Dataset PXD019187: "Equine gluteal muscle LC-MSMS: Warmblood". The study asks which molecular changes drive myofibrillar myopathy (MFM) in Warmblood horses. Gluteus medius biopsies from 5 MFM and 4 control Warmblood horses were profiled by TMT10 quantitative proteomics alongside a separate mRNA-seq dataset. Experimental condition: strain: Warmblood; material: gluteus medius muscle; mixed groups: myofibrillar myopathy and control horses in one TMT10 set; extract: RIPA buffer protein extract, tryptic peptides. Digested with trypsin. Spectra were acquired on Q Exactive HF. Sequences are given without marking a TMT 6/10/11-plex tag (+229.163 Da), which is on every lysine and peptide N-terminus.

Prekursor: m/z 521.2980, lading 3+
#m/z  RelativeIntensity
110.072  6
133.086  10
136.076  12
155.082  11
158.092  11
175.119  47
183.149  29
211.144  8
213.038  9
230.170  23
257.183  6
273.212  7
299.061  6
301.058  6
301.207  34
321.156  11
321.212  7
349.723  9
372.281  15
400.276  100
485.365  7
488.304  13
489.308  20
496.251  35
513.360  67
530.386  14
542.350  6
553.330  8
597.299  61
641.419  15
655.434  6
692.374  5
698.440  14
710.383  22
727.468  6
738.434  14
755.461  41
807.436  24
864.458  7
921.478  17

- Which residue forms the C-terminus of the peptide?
  Arginine, symbol R.

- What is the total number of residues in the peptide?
  Peptide length = 13 residues.

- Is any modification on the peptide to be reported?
  Negative.

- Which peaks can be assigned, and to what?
  m/z 136.08: immonium Y
m/z 155.08: int. GP
m/z 158.09: y1-NH3
m/z 175.12: y1
m/z 183.15: int. PL-CO
m/z 211.14: int. PL
m/z 230.17: whole tag
m/z 273.21: a1
m/z 301.21: b1
m/z 321.16: y2-NH3
m/z 372.28: a2
m/z 400.28: b2
m/z 485.37: a3
m/z 496.25: y4
m/z 513.36: b3
m/z 597.30: y5
m/z 641.42: b4
m/z 692.37: y6-H2O
m/z 698.44: b5
m/z 710.38: y6
m/z 727.47: a6
m/z 738.43: b6-NH3
m/z 755.46: b6
m/z 807.44: y7
m/z 864.46: y8
m/z 921.48: y9

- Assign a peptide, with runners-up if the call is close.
  AVLQGGPLTGTYR [0.99]

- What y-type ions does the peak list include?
  y1, y4, y5, y6, y7, y8 and y9.

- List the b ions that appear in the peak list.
  b1, b2, b3, b4, b5 and b6.